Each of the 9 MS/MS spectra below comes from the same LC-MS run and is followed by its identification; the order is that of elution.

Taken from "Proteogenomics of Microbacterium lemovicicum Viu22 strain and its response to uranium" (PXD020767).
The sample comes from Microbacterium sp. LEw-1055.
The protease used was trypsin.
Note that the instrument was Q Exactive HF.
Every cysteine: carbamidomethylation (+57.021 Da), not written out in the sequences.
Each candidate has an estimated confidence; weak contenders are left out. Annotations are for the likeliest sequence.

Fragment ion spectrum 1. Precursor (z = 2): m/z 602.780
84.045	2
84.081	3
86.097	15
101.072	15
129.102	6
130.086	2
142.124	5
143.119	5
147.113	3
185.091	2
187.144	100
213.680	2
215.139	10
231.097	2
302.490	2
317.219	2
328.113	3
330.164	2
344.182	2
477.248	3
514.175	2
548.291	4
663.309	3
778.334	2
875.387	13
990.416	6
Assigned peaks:
| m/z | ion |
|---|---|
| 187.144 | a2+ |
| 86.097 | imm L/I |
| 875.387 | y8+ |
| 215.139 | b2+ |
| 990.416 | y9+ |
| 129.102 | y1-H2O+ |
| 548.291 | y5+ |
| 328.113 | internal-DPD |
| 84.081 | imm K-NH3 |
| 147.113 | y1+ |
| 477.248 | y4+ |
| 663.309 | y6+ |
| 778.334 | y7+ |
| 317.219 | y3+ |
| 330.164 | b3+ |
| 130.086 | y1-NH3+ |
Top hit: TIDPDDACGLK, 99%
Calculated monoisotopic mass: 1203.5442 Da
Order not fixed by the main ion series: T1-I2, G9-L10

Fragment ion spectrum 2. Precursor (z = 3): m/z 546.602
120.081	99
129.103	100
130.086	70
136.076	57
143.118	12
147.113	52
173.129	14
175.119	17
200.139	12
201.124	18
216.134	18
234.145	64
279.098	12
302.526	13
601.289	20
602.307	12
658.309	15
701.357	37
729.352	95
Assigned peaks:
| m/z | ion |
|---|---|
| 129.103 | y1-H2O+ |
| 120.081 | imm F |
| 729.352 | b7+ |
| 130.086 | y1-NH3+ |
| 234.145 | y2+ |
| 136.076 | imm Y |
| 147.113 | y1+ |
| 701.357 | a7+ |
| 601.289 | b5+ |
| 216.134 | y2-H2O+ |
| 658.309 | b6+ |
| 279.098 | internal-DY |
Top hit: TRDLDGAHIDYFSK, 90%
Calculated monoisotopic mass: 1636.7845 Da
Order not fixed by the main ion series: T1-D5, H8-F12

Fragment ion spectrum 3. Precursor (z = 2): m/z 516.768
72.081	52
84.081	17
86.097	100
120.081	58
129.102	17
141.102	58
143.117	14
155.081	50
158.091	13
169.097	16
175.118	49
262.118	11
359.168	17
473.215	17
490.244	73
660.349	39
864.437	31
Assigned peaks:
| m/z | ion |
|---|---|
| 86.097 | imm L/I |
| 490.244 | y4+ |
| 120.081 | imm F |
| 141.102 | a2+ |
| 155.081 | internal-PG |
| 175.118 | y1+ |
| 660.349 | y6+ |
| 864.437 | y8+ |
| 473.215 | y4-NH3+ |
| 359.168 | internal-PGFG |
| 169.097 | b2+ |
| 158.091 | y1-NH3+ |
| 262.118 | internal-GFG |
Top hit: APGFGIPSMR, 90%
Calculated monoisotopic mass: 1031.5222 Da
Order not fixed by the main ion series: A1-P2, G3-F4, G5-I6, P7-M9

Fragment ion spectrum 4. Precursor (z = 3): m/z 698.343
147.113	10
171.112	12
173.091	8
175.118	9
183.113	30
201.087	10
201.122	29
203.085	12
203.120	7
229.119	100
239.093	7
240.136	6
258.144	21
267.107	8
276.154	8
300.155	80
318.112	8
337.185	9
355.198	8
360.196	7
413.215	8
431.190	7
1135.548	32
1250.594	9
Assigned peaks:
| m/z | ion |
|---|---|
| 229.119 | b2+ |
| 300.155 | b3+ |
| 201.122 | a2+ |
| 258.144 | y2-H2O+ |
| 171.112 | internal-VA |
| 203.085 | internal-AM |
| 201.087 | internal-AE |
| 147.113 | y1+ |
| 1250.594 | y10+ |
| 267.107 | internal-HE |
| 276.154 | y2+ |
| 173.091 | internal-AE-CO |
| 318.112 | internal-DAM |
| 413.215 | y3+ |
| 431.190 | b4+ |
Top hit: LDAMVAEIDPDRPWAHEK, 90%
Calculated monoisotopic mass: 2092.0048 Da
Order not fixed by the main ion series: L1-D2, V5-I8, D9-A15

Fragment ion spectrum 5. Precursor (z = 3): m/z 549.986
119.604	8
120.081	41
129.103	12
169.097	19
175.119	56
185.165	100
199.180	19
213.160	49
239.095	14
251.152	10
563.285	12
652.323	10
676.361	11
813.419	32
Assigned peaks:
| m/z | ion |
|---|---|
| 185.165 | a2+ |
| 175.119 | y1+ |
| 213.160 | b2+ |
| 813.419 | y7+ |
| 169.097 | internal-PA |
| 563.285 | y5+ |
| 676.361 | y6+ |
| 251.152 | internal-IH |
Top hit: LVLIDPAIHLTATDR, 90%
Calculated monoisotopic mass: 1646.9356 Da
Order not fixed by the main ion series: L1-V2, L3-I8, T11-D14

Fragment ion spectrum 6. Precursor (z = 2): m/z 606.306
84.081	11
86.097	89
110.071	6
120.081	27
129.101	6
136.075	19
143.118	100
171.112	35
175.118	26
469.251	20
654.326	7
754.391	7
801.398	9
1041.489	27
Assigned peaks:
| m/z | ion |
|---|---|
| 143.118 | a2+ |
| 86.097 | imm L/I |
| 171.112 | b2+ |
| 1041.489 | y9+ |
| 120.081 | imm F |
| 175.118 | y1+ |
| 469.251 | y3+ |
| 754.391 | y6+ |
Top hit: AVGETGLDFFR, 90%
Calculated monoisotopic mass: 1210.5982 Da
Order not fixed by the main ion series: A1-V2, G3-T5, G6-D8

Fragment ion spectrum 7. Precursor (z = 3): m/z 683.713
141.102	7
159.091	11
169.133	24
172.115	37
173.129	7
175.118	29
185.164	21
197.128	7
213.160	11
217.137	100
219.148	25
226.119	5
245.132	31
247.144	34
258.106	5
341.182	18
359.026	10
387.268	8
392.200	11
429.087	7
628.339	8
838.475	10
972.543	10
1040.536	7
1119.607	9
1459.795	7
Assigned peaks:
| m/z | ion |
|---|---|
| 217.137 | a2+ |
| 247.144 | internal-FV |
| 245.132 | b2+ |
| 175.118 | y1+ |
| 219.148 | internal-FV-CO |
| 169.133 | internal-VP-CO |
| 185.164 | internal-VL-CO |
| 341.182 | internal-PDK |
| 213.160 | internal-VL |
| 392.200 | b3+ |
| 972.543 | y9+ |
| 1119.607 | y10+ |
| 387.268 | y3+ |
| 1459.795 | y13+ |
| 197.128 | internal-VP |
Top hit: MIFVVPDKFAGDKVDVLR, 90%
Calculated monoisotopic mass: 2048.1129 Da
Order not fixed by the main ion series: M1-I2, P6-K8, A10-D15, V16-L17

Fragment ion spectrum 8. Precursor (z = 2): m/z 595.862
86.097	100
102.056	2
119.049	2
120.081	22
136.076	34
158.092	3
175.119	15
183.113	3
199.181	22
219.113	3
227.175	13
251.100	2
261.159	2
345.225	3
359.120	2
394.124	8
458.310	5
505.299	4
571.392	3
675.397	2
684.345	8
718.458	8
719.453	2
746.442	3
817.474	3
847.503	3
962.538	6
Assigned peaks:
| m/z | ion |
|---|---|
| 86.097 | imm L/I |
| 199.181 | a2+ |
| 120.081 | imm F |
| 227.175 | b2+ |
| 505.299 | y5+ |
| 817.474 | y9+ |
| 746.442 | y8+ |
| 219.113 | internal-FA |
| 261.159 | internal-LF |
| 675.397 | y7+ |
Top hit: ILFAAAVSAVTK, 90%
Calculated monoisotopic mass: 1189.7071 Da
Order not fixed by the main ion series: A6-V7, S8-K12
Probably co-isolated: INDEFLLAVR (2+), giving y1+ 175.119, y3+ 345.225, y4+ 458.310, y5+ 571.392, y6+ 718.458, y7+ 847.503

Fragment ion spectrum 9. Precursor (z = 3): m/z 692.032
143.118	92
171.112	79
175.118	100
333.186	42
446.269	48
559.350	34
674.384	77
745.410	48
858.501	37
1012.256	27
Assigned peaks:
| m/z | ion |
|---|---|
| 175.118 | y1+ |
| 143.118 | a2+ |
| 171.112 | b2+ |
| 674.384 | y6+ |
| 745.410 | y7+ |
| 446.269 | y4+ |
| 333.186 | y3+ |
| 858.501 | y8+ |
| 559.350 | y5+ |
Top hit: GLSFGAPTGAEVELADLIASR, 90%
Calculated monoisotopic mass: 2073.0742 Da
Order not fixed by the main ion series: G1-L2, S3-E13, A19-S20